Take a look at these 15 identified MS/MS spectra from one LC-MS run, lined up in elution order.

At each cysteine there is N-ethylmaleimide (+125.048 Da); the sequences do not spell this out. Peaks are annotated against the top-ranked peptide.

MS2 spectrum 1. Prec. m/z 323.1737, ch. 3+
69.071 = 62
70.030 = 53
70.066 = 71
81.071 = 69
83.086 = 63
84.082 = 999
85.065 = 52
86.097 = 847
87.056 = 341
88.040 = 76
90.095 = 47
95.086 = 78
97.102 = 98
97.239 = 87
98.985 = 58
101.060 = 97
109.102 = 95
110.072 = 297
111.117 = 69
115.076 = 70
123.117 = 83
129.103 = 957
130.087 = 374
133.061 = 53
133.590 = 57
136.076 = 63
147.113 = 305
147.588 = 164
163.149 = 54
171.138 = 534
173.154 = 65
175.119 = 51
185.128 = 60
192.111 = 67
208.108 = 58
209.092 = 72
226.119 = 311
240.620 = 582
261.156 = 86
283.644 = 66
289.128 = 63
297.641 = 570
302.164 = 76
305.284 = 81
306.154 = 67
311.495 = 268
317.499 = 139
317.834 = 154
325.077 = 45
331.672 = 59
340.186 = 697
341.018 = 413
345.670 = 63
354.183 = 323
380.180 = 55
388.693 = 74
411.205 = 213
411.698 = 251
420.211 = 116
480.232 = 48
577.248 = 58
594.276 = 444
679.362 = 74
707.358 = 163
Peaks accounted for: y1+ +K 147.113; y2+ +N 261.156; b2++ +HR 147.588; b4+ +AD 480.232; b4++ 240.620; b5+ +N 594.276; b5++ 297.641; b6+ +L 707.358; b6++ 354.183; b7++ +N 411.205; y1-H2O+ 129.103; y1-NH3+ 130.087; b5-NH3+ 577.248; b5-NH3++ 289.128; b6-NH3++ 345.670; a6+ 679.362; precursor-NH3+++ 317.499; immonium K-NH3 84.082; immonium L/I 86.097; immonium N 87.056; immonium D 88.040; immonium H 110.072; precursor-NH3+++ isotope 317.834
Peptide: HRADNLNK - 0.99
Molecular formula: C39H66N16O13; Backbone bonds with an ion: 5 of 7; Protein: serine--tRNA ligase (SerRS, Q9VQL1)

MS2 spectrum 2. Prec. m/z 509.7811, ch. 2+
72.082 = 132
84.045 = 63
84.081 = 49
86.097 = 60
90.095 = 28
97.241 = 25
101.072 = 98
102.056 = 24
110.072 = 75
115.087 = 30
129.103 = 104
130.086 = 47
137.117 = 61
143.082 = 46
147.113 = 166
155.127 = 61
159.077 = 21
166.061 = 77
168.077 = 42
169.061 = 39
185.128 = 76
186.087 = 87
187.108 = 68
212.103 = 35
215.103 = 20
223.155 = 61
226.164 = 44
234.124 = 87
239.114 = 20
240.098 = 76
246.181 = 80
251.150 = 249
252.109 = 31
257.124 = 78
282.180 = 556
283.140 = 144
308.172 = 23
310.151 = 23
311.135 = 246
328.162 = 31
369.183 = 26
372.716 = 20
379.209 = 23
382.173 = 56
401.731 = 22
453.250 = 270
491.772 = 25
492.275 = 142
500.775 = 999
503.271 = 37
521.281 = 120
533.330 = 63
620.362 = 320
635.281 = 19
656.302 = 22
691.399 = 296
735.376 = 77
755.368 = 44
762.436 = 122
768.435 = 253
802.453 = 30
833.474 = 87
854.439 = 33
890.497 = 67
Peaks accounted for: y1+ +K 147.113; y2+ +V 246.181; y5+ +TSV 533.330; y6+ +S 620.362; y7+ +A 691.399; y8+ +A 762.436; y9+ +A 833.474; y10+ +G 890.497; b2+ +QG 186.087; b3+ +A 257.124; b4+ +A 328.162; y1-H2O+ 129.103; y1-NH3+ 130.086; y8-H2O++ 372.716; b2-H2O+ 168.077; b2-NH3+ 169.061; b3-H2O+ 239.114; b3-NH3+ 240.098; b4-H2O+ 310.151; b4-NH3+ 311.135; b5-NH3+ 382.173; b8-H2O+ 656.302; b9-H2O+ 755.368; b10-H2O+ 854.439; a1+ 101.072; precursor-H2O++ 500.775; internal-AA-CO 115.087; internal-AA 143.082; internal-AS 159.077; internal-SV 187.108; immonium V 72.082; immonium Q-NH3 84.045; immonium K-NH3 84.081
Peptide: QGAAASTSVVK - 0.99
Molecular formula: C42H75N13O16; Backbone bonds with an ion: 8 of 10; Protein: Ligatin (eIF2D, Q9GU72)

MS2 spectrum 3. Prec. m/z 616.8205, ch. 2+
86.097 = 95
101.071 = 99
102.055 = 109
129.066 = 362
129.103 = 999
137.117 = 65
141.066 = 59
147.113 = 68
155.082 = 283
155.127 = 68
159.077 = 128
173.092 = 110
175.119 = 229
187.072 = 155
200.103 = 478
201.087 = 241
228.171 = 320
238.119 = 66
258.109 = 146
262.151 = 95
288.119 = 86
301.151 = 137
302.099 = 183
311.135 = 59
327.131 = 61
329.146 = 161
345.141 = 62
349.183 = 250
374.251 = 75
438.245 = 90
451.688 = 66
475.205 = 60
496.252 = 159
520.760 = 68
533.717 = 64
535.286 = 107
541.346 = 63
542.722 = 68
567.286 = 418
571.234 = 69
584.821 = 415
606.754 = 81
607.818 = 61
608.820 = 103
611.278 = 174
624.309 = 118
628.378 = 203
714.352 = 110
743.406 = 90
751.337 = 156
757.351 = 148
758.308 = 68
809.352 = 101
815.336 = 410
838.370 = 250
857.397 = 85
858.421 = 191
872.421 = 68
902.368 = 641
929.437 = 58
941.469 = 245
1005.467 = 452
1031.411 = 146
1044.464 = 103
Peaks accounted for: y1+ +R 175.119; y5+ 541.346; y6+ +S 628.378; y7+ +D 743.406; y9+ +M(ox)D 1005.467; y10++ +K 567.286; b2+ +VK 228.171; y9-CH4SO+ 941.469; y10-CH4SO++ 535.286; b10-H2O++ 520.760; precursor-CH4SO++ 584.821; precursor-H2O++ 607.818; immonium L/I 86.097
Peptide: VKM(ox)DDSGPVIR - 0.99
Molecular formula: C51H89N15O18S; Backbone bonds with an ion: 6 of 10; Protein: Integrator complex subunit 11 (IntS11, Q9VAH9)
Probable co-eluting peptide: AGAESGM(ox)DFSSR, charge 2, m/z 615.76; its peaks: b2+ 129.066; b3+ 200.103; y2+ 262.151; b4+ 329.146; y3+ 349.183; y4+ 496.252; y5+ 611.278; y7+ 815.336; y8+ 902.368; y9+ 1031.411

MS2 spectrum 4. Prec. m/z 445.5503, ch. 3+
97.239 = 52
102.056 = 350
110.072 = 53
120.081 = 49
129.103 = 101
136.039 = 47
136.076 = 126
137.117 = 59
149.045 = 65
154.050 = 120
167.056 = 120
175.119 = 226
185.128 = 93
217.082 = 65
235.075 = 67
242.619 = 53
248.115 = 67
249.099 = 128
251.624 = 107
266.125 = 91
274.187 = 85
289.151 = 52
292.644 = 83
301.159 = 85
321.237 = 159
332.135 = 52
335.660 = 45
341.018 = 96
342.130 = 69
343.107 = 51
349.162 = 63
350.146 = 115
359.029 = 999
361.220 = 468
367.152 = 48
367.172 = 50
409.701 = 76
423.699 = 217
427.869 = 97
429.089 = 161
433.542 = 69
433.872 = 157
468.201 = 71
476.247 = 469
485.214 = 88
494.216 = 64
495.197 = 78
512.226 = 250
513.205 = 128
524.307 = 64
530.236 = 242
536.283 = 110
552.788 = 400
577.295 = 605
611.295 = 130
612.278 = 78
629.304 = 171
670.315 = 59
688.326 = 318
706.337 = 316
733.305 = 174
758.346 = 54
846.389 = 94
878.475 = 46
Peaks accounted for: y1+ +R 175.119; y2+ +V 274.187; y3+ +S 361.220; y4+ +D 476.247; y5+ +T 577.295; y5++ 289.151; y6+ +E 706.337; b2+ +QH 266.125; b3+ +T 367.172; b4+ +Y 530.236; b5+ +V 629.304; b6+ +E 758.346; y6-H2O+ 688.326; b2-H2O+ 248.115; b2-NH3+ 249.099; b3-H2O+ 349.162; b3-NH3+ 350.146; b4-H2O+ 512.226; b4-NH3+ 513.205; b5-H2O+ 611.295; b5-NH3+ 612.278; internal-TD 217.082; immonium E 102.056; immonium H 110.072; immonium Y 136.076
Peptide: QHTYVETDSVR - 0.99
Molecular formula: C56H87N17O21; Backbone bonds with an ion: 9 of 10; Protein: Coatomer subunit delta (deltaCOP, Q9W555)

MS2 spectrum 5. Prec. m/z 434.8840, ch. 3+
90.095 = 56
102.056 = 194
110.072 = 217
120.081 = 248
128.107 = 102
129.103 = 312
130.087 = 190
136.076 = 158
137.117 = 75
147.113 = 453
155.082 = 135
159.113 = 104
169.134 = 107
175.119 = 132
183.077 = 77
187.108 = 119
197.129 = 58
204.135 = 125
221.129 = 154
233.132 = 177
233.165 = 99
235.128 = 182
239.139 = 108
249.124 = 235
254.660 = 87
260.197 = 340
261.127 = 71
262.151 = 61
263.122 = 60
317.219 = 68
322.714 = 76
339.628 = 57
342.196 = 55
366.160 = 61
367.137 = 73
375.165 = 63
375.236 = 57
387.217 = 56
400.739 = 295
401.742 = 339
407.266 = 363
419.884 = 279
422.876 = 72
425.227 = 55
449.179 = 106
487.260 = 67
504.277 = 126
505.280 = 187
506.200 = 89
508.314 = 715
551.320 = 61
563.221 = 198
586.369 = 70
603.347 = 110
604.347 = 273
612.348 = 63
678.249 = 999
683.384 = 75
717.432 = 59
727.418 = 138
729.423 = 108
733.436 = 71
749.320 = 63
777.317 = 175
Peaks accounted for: y1+ +K 147.113; y2+ +L 260.197; y3+ +F 407.266; y3++ 204.135; y4+ +T 508.314; y4++ 254.660; y9++ 487.260; y1-H2O+ 129.103; y1-NH3+ 130.087; b2-H2O+ 183.077; b4-H2O+ 449.179; b5-H2O+ 506.200; b6-H2O+ 563.221; b7-H2O+ 678.249; b7-H2O++ 339.628; b8-H2O+ 777.317; a1+ 102.056; internal-TF-CO 221.129; internal-TF 249.124; internal-HGGD 367.137; immonium H 110.072; immonium F 120.081
Peptide: EAEHGGDVTFLK - 0.90
Molecular formula: C57H87N15O20; Backbone bonds with an ion: 5 of 11; Protein: Tyrosine--tRNA ligase (TyrRS, Q9VV60)

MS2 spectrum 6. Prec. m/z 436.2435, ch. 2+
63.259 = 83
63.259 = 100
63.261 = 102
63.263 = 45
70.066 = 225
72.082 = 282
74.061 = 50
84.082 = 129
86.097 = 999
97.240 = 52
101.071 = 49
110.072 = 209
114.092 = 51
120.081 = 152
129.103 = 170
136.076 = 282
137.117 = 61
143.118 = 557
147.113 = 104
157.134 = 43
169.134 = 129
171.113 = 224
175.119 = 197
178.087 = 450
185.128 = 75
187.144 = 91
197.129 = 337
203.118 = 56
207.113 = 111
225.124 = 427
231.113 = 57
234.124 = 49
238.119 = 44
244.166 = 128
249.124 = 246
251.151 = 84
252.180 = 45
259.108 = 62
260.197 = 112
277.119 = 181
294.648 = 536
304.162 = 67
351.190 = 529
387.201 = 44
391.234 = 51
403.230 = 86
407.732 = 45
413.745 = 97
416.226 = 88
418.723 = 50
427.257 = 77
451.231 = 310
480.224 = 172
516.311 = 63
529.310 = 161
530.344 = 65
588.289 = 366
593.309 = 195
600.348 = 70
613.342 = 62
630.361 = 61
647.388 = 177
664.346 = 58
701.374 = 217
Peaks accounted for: y1+ +R 175.119; y2+ +E 304.162; y3+ +F 451.231; y4+ +H 588.289; y4++ 294.648; y5+ +L 701.374; y5++ 351.190; y6++ +I 407.732; b2+ +GI 171.113; a2+ 143.118; internal-FE-CO 249.124; internal-LH 251.151; internal-FE-H2O 259.108; internal-FE 277.119; immonium L/I 86.097; immonium H 110.072; immonium F 120.081
Peptide: GILHFER - 0.99
Molecular formula: C40H62N12O10; Backbone bonds with an ion: 6 of 6; Protein: RE69804p (Tpr2, Q8IGL2)

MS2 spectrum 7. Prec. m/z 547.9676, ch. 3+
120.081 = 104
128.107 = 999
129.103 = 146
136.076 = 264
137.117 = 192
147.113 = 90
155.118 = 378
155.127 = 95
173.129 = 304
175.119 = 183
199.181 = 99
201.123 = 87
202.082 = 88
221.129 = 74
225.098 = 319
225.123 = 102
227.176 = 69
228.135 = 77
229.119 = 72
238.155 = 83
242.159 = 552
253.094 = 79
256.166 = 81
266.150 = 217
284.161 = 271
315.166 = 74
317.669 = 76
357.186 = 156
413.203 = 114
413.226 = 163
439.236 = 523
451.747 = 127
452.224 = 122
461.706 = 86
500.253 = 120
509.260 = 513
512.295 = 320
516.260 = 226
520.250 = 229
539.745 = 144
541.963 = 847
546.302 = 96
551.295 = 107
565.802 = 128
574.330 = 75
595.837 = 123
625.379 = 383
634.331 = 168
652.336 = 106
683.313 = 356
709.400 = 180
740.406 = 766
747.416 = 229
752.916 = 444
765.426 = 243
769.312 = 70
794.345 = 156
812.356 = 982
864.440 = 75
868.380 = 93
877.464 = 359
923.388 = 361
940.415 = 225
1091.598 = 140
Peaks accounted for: y1+ +R 175.119; y3+ +HT 413.226; y4+ +V 512.295; y5+ +I 625.379; y6+ +D 740.406; y7+ +H 877.464; y7++ 439.236; y9+ +TL 1091.598; y9++ 546.302; y10++ +V 595.837; y12++ +NI 709.400; y13++ +S 752.916; b2+ +HS 225.098; b4+ +NI 452.224; b5+ +V 551.295; b6+ +T 652.336; b7+ +L 765.426; b8++ +H 451.747; b9++ +D 509.260; b10++ +I 565.802; b6-H2O+ 634.331; b6-H2O++ 317.669; b7-H2O+ 747.416; b9-H2O++ 500.253; precursor-H2O+++ 541.963; internal-VT-CO 173.129; internal-VT 201.123; internal-SN 202.082; internal-NI 228.135; internal-DI 229.119; internal-HD 253.094; internal-SNI 315.166
Peptide: HSNIVTLHDIVHTR - 0.99
Molecular formula: C71H116N24O21; Backbone bonds with an ion: 11 of 13

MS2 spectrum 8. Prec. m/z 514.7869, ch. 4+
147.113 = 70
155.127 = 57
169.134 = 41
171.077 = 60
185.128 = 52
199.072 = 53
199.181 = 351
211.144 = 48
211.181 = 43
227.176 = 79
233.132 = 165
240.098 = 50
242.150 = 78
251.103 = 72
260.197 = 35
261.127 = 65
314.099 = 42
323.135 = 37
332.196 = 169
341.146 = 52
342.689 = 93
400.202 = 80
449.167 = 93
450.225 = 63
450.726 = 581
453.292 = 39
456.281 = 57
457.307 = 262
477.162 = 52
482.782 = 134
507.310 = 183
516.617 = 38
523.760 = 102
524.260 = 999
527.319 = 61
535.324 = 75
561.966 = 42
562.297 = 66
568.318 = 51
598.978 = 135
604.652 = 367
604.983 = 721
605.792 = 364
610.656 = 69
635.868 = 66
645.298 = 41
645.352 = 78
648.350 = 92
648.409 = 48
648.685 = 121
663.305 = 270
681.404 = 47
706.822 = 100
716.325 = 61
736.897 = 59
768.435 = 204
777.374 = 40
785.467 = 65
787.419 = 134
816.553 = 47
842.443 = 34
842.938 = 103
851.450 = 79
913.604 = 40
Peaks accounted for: y1+ +K 147.113; y2+ +L 260.197; y4+ +FQ 535.324; y5+ +L 648.409; y6+ +H 785.467; y10++ 635.868; y12++ +SD 736.897; y13++ +T 787.419; y14++ +Q 851.450; y15+++ +Q 610.656; y16+++ +I 648.350; b2+ +II 227.176; y6-NH3+ 768.435; y14-H2O++ 842.443; y14-NH3++ 842.938; a2+ 199.181; y16+++ isotope 648.685
Peptide: IIQQTSDKQTQHLFQLK - 0.99
Molecular formula: C91H150N26O28; Backbone bonds with an ion: 11 of 16; Protein: CDK5RAP3 protein homolog (CG30291, Q95SK3)

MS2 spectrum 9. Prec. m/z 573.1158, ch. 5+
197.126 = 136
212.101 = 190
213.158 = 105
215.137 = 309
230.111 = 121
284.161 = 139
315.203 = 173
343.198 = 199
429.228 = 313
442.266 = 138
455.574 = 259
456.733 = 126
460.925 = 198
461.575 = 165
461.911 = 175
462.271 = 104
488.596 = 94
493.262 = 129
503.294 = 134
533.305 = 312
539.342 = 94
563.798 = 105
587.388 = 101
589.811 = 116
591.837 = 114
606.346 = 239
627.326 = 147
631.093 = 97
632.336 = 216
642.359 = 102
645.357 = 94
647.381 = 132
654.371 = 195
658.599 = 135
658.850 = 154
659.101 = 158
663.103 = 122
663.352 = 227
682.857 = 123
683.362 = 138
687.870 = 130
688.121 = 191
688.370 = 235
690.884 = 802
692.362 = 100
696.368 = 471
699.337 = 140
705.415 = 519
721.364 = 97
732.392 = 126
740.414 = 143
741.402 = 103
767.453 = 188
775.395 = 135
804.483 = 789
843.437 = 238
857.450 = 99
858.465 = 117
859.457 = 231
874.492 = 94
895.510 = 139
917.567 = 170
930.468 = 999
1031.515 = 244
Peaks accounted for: y4+ 539.342; y5+ +D 654.371; y6+ +L 767.453; y7+ +Q 895.510; y10++ +SSL 591.837; y11++ +T 642.359; y12++ +P 690.884; y12+++ 460.925; y13++ +V 740.414; b2+ +LV 213.158; b12+++ 461.575; b13++ +V 741.402; b12-H2O++ 682.857; b13-H2O++ 732.392; internal-SVP 284.161; b12+++ isotope 461.911; b12-H2O++ isotope 683.362
Peptide: LVEHHLSTLQHSVPTSSLQLDVHKR - 0.90
Molecular formula: C125H205N39O38; Backbone bonds with an ion: 9 of 24; Protein: RE73310p (CG30493;CG30496;l(2)08492, Q7JRC9)
Probable co-eluting peptide: ASAIVVITTSGK, charge 2, m/z 573.84; its peaks: b3+ 230.111; b4+ 343.198; b5+ 442.266; y5+ 493.262; y6+ 606.346; y7+ 705.415; y8+ 804.483; y9+ 917.567

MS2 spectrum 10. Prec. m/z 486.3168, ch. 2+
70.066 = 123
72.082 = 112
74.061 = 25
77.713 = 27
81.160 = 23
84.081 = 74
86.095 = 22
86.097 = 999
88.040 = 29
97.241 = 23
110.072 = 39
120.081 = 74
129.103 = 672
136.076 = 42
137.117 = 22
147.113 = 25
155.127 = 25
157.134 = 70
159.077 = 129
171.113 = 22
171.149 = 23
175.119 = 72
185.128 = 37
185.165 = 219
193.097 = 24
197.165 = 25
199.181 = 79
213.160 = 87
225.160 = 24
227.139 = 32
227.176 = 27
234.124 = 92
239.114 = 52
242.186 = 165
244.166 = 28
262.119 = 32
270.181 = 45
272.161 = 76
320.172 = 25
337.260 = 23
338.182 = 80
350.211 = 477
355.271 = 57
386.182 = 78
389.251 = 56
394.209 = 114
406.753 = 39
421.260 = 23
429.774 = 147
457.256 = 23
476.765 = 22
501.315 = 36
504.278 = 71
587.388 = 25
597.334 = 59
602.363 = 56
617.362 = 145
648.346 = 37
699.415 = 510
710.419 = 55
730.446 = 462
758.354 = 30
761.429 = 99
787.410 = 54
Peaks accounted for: y1+ +R 175.119; y3+ +TL 389.251; y4+ +D 504.278; y5+ +I 617.362; y6+ +L 730.446; y7++ +K 429.774; b2+ +LK 242.186; b3+ +L 355.271; y7-NH3++ 421.260; b2-NH3+ 225.160; b3-H2O+ 337.260; immonium T 74.061; immonium K-NH3 84.081; immonium L/I 86.097; immonium D 88.040
Peptide: LKLIDTLR - 0.99
Molecular formula: C44H82N12O12; Backbone bonds with an ion: 6 of 7; Protein: GH11341p (Rpn5, Q9V3Z4)

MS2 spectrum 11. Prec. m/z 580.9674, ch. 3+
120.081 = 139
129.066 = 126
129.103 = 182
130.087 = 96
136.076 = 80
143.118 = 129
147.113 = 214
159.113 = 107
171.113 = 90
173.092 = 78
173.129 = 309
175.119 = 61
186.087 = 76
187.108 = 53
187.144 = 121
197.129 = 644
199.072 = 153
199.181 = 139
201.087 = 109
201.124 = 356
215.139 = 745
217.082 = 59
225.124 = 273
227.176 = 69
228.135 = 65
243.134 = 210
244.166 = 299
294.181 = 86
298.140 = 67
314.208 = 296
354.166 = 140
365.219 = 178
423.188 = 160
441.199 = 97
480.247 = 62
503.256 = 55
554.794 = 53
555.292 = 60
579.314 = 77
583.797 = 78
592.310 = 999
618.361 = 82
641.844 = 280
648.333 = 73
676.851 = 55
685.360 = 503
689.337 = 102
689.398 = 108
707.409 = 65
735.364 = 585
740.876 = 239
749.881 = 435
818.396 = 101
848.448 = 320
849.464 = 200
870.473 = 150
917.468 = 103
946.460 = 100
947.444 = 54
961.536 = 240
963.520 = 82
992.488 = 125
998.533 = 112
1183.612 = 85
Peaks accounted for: y1+ +K 147.113; y2+ +F 294.181; y3+ +A 365.219; y4+ +D 480.247; y5+ +V 579.314; y6+ +K 707.409; y7+ +Y 870.473; y8+ +Q 998.533; y10+ +GQ 1183.612; y10++ 592.310; y11++ +V 641.844; y12++ +S 685.360; y13++ +E 749.881; b2+ +EI 243.134; y1-H2O+ 129.103; y1-NH3+ 130.087; y6-H2O+ 689.398; y9-H2O++ 554.794; y10-NH3++ 583.797; y12-NH3++ 676.851; y13-H2O++ 740.876; b2-H2O+ 225.124; b3-H2O+ 354.166; b4-H2O+ 441.199; a2+ 215.139; internal-SV-CO 159.113; internal-GQ 186.087; internal-SV 187.108; internal-ES-H2O 199.072; internal-ES 217.082; immonium F 120.081; immonium Y 136.076; y9-H2O++ isotope 555.292
Peptide: EIESVGQQYKVDAFK - 0.99
Molecular formula: C78H121N19O26; Backbone bonds with an ion: 12 of 14; Protein: Aspartate--tRNA ligase, cytoplasmic (AspRS, Q9XYM1)
Probable co-eluting peptide: SILISTDVASR, charge 2, m/z 581.33; its peaks: y1+ 175.119; b2+ 201.124; b3+ 314.208; y6+ 648.333; y7+ 735.364; y8+ 848.448; y9+ 961.536

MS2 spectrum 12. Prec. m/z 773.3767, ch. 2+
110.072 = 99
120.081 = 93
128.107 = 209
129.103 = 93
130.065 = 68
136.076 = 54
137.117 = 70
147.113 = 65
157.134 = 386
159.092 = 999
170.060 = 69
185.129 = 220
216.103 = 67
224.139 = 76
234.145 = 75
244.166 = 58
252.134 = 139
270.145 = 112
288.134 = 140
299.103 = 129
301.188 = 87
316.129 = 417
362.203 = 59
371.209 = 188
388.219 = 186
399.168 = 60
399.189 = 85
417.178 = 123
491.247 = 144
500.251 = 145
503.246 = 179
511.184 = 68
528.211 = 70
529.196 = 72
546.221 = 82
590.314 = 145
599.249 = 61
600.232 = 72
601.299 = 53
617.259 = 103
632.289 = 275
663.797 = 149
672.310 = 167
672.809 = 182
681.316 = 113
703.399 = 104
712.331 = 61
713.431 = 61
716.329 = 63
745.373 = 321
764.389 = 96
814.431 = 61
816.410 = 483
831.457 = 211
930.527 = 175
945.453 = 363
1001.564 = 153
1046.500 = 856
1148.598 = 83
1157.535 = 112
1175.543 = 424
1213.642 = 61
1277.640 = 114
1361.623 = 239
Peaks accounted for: y1+ +K 147.113; y2+ +P 244.166; y3+ +G 301.188; y4+ +S 388.219; y5+ +D 503.246; y6+ +E 632.289; y7+ +L 745.373; y8+ +A 816.410; y9+ +E 945.453; y10+ +T 1046.500; y11+ +E 1175.543; y12+ +W 1361.623; y12++ 681.316; b2+ +AI 185.129; b3+ +W 371.209; b4+ +E 500.251; b5+ +T 601.299; y1-H2O+ 129.103; y11-H2O+ 1157.535; y12-H2O++ 672.310; y12-NH3++ 672.809; b6-H2O+ 712.331; a2+ 157.134; internal-WE-CO 288.134; internal-WE 316.129; internal-WET-H2O 399.168; internal-WET 417.178; internal-WETE 546.221; immonium W 159.092
Peptide: AIWETEALEDSGPK - 0.99
Molecular formula: C68H104N16O25; Backbone bonds with an ion: 12 of 13; Protein: Mitochondrial-processing peptidase subunit alpha (Mppa, Q7K3W2)

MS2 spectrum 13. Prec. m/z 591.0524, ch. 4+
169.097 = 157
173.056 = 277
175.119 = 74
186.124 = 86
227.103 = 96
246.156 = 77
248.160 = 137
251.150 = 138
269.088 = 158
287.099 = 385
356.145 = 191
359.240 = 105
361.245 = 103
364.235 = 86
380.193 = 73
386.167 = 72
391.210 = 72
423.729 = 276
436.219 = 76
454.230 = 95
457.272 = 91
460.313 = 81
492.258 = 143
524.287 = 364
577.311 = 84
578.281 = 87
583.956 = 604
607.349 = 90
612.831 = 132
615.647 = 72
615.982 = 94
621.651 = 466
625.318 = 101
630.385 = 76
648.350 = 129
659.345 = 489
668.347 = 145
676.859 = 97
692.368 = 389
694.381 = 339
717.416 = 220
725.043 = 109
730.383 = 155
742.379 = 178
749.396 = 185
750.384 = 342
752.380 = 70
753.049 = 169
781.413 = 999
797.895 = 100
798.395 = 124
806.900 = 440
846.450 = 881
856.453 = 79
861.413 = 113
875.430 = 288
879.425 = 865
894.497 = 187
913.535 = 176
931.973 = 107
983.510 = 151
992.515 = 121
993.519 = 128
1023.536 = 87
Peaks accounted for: y1+ +R 175.119; y2+ +A 246.156; y3+ +I 359.240; y5+ +SM 577.311; y6+ +A 648.350; y8+ +PT 846.450; y8++ 423.729; y9+ +H 983.510; y9++ 492.258; y11++ +IQ 612.831; y12++ +Q 676.859; y13++ +M 742.379; y15++ +HE 875.430; y15+++ 583.956; y16++ +L 931.973; y16+++ 621.651; y17+++ +L 659.345; y18+++ +V 692.368; y19+++ +N 730.383; b2+ +DG 173.056; b3+ +N 287.099; b4+ +V 386.167; b7+ +LLH 749.396; b14++ 806.900; y12-NH3++ 668.347; b3-H2O+ 269.088; b8-NH3+ 861.413; b14-H2O++ 797.895; internal-LH 251.150; internal-LLH 364.235; internal-LHE 380.193; b14-H2O++ isotope 798.395
Peptide: DGNVLLHEMQIQHPTASMIAR - 0.99
Molecular formula: C100H165N31O31S2; Backbone bonds with an ion: 17 of 20; Protein: Chaperonin containing TCP1 subunit 6 (CCT6, Q9VXQ5)
Probable co-eluting peptide: KTFFPEEISSM(ox)VLTK, charge 3, m/z 591.65; its peaks: y2+ 248.160; y3+ 361.245; y4+ 460.313; b4+ 524.287; y5+ 607.349; y6+ 694.381; b6+ 750.384; y7+ 781.413; b7+ 879.425; y8+ 894.497; b8+ 992.515; y9+ 1023.536

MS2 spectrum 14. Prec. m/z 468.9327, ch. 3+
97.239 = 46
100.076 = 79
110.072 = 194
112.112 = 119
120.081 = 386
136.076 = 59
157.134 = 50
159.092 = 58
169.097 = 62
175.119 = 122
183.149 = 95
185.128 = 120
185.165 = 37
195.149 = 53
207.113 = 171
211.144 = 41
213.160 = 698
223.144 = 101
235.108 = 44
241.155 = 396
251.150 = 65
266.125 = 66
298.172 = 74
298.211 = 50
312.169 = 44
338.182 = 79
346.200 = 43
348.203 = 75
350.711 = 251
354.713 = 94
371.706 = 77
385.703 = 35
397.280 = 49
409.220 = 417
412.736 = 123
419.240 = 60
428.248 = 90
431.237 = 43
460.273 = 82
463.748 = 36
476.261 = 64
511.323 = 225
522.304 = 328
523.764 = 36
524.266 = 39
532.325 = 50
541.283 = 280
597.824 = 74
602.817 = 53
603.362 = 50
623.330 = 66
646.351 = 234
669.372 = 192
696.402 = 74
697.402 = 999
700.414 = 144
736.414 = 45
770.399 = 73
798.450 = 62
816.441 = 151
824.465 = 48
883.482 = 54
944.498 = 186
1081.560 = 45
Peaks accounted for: y1+ +R 175.119; y2+ +Y 338.182; y3+ +A 409.220; y4+ +I 522.304; y5+ +F 669.372; y6+ +F 816.441; y7+ +Q 944.498; y8+ +H 1081.560; y8++ 541.283; y9++ +L 597.824; y10++ +P 646.351; y10+++ 431.237; b2+ +LP 211.144; b6+ 736.414; b7+ +F 883.482; a2+ 183.149; internal-PLH 348.203; internal-PLHQ 476.261; internal-PLHQF 623.330; internal-PLHQFF 770.399; immonium H 110.072; immonium F 120.081; immonium Y 136.076
Peptide: LPLHQFFIAYR - 0.99
Molecular formula: C70H101N17O14; Backbone bonds with an ion: 10 of 10

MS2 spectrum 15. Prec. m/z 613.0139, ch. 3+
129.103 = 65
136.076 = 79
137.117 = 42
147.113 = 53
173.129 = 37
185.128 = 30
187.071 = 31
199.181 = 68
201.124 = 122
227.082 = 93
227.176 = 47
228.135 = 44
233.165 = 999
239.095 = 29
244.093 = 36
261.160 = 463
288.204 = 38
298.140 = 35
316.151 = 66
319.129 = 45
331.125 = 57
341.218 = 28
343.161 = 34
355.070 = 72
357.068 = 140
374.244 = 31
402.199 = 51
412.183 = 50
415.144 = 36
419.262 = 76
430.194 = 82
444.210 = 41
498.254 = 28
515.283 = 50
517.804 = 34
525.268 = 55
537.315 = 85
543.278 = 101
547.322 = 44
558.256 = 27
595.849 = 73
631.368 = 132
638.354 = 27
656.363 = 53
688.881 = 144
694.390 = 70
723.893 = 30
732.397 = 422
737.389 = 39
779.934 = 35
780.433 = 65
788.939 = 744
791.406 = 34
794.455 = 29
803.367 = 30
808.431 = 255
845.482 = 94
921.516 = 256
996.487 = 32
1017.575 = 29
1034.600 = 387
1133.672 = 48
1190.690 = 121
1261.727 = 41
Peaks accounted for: y1+ +K 147.113; y4+ +GSK 419.262; y5+ +Q 547.322; y6+ +F 694.390; y7+ +N 808.431; y8+ +L 921.516; y9+ +L 1034.600; y9++ 517.804; y10+ +V 1133.672; y11+ +G 1190.690; y11++ 595.849; y12+ +A 1261.727; y12++ 631.368; y13++ +D 688.881; y14++ +S 732.397; y15++ +L 788.939; y16++ +L 845.482; b2+ +FL 261.160; b3+ +L 374.244; y1-H2O+ 129.103; y7-NH3+ 791.406; y9-NH3+ 1017.575; y15-H2O++ 779.934; y15-NH3++ 780.433; a2+ 233.165; internal-LS-CO 173.129; internal-DA 187.071; internal-LL-CO 199.181; internal-LS 201.124; internal-LL 227.176; internal-LN 228.135; internal-DAG 244.093; internal-LSD-H2O 298.140; internal-LSD 316.151; internal-SDAG 331.125; internal-LLN 341.218; internal-DAGV 343.161
Peptide: FLLSDAGVLLNFQGSKK - 0.99
Molecular formula: C85H137N21O24; Backbone bonds with an ion: 14 of 16

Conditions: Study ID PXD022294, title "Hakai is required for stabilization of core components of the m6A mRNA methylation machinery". The sample material stems from Drosophila melanogaster. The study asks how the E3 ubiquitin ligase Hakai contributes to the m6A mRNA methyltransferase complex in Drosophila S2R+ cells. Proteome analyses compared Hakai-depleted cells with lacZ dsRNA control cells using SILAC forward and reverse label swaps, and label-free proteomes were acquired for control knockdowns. Experimental condition: strain: S2R+; material: cells; silac mix: Hakai knockdown (heavy) vs lacZ control knockdown (light), forward. Digestion: trypsin. Fragment spectra were generated by HCD and measured on Q Exactive Plus.